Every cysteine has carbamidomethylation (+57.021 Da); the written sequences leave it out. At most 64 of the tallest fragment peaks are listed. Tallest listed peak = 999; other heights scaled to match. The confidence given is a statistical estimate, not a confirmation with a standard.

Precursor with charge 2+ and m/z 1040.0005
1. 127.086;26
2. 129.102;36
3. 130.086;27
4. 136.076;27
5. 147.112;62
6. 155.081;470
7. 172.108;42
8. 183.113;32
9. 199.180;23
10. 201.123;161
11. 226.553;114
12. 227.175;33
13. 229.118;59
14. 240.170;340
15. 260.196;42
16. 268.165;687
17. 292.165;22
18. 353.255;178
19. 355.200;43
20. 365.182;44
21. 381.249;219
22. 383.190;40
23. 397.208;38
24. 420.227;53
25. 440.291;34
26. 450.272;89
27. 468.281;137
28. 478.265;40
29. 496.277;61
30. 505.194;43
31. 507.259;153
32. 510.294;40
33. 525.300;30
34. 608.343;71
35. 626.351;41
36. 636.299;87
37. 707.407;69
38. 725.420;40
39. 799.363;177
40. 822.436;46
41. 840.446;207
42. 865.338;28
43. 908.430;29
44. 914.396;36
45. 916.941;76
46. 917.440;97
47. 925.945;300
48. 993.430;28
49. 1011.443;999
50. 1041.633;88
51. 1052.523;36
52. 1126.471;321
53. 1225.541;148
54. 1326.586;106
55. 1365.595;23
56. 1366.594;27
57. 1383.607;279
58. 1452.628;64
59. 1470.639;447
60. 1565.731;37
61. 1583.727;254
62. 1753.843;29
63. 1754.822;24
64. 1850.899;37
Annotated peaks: y(1) +K (147.112) | y(2) +I (260.196) | y(3) +C (420.227) | y(4) +S (507.259) | y(5) +E (636.299) | y(6) +Y (799.363) | y(7) +D (914.396) | y(8) +P (1011.443) | y(9) +D (1126.471) | y(10) +V (1225.541) | y(11) +T (1326.586) | y(12) +G (1383.607) | y(13) +S (1470.639) | y(14) +L (1583.727) | y(16) +GI (1753.843) | y(17)²⁺ +P (925.945) | b(2) +EV (229.118) | b(4) +PG (383.190) | b(5) +I (496.277) | y(1)-H2O (129.102) | y(1)-NH3 (130.086) | y(8)-H2O (993.430) | y(12)-H2O (1365.595) | y(12)-NH3 (1366.594) | y(13)-H2O (1452.628) | y(17)-H2O²⁺ (916.941) | y(17)-NH3²⁺ (917.440) | b(4)-H2O (365.182) | b(5)-H2O (478.265) | a(2) (201.123) | a(4) (355.200) | a(5) (468.281) | PG-CO internal (127.086) | PG internal (155.081) | IL-CO internal (199.180) | IL internal (227.175) | PGI internal (268.165) | PGIL internal (381.249) | PDYE internal (505.194) | PGILSG internal (525.300) | immonium Y (136.076)
Proposed peptide: EVPGILSGTVDPDYESCIK 0.99
Mods: only the fixed ones
Theoretical neutral mass: 2077.9878 Da
Share of listed intensity explained: 78%
Bonds covered: 17 of 18
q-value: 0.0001
Organism: Fervidobacterium pennivorans
Observed mass: 2077.986 Da
Residues the ladder does not order: E1-V2

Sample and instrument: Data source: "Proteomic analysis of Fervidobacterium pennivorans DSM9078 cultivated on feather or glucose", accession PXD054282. The biological material was derived from Fervidobacterium pennivorans DSM 9078. Conditions of this sample: strain: DSM 9078; genome: CP003260. Digestion enzyme: trypsin. The spectra were recorded on Orbitrap Exploris 480.